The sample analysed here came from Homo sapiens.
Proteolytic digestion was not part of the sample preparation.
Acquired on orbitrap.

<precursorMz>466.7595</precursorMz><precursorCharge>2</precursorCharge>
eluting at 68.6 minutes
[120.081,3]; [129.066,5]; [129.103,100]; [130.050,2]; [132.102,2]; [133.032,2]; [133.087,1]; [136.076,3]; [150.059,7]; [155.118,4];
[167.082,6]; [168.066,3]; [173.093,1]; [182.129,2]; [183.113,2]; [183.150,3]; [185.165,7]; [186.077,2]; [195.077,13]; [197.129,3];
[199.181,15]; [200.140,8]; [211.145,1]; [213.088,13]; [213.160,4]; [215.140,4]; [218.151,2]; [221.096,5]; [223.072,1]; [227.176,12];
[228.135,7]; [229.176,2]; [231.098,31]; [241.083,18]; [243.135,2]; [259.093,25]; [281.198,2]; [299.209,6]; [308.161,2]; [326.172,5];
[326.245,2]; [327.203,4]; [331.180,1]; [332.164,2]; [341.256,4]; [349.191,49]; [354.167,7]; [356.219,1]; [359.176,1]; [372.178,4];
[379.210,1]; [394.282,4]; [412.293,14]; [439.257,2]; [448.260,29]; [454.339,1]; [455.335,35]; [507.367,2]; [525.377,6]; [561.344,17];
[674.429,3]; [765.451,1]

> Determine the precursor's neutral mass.
Evaluating 2 × (m/z − 1.00728) gives 931.504 Da.

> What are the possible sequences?
EEIIVKAM
Certainty: firm
Competing matches: nothing close

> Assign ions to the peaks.
349.19,y3
231.10,a2
448.26,y4
259.09,b2
241.08,b2-H2O
561.34,y5
412.29,internal IVKA
150.06,y1
354.17,b3-H2O
299.21,internal VKA
221.10,y2
341.26,internal IVK
372.18,b3
674.43,y6
326.25,internal IIV
332.16,y3-NH3
356.22,internal EII
331.18,y3-H2O
765.45,b7-H2O
454.34,internal IIVK

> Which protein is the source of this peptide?
Vacuolar fusion protein CCZ1 homolog (CCZ1, P86791), residues 427 to 434.

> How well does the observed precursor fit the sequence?
Computed m/z 466.7597, giving -0.4 ppm error.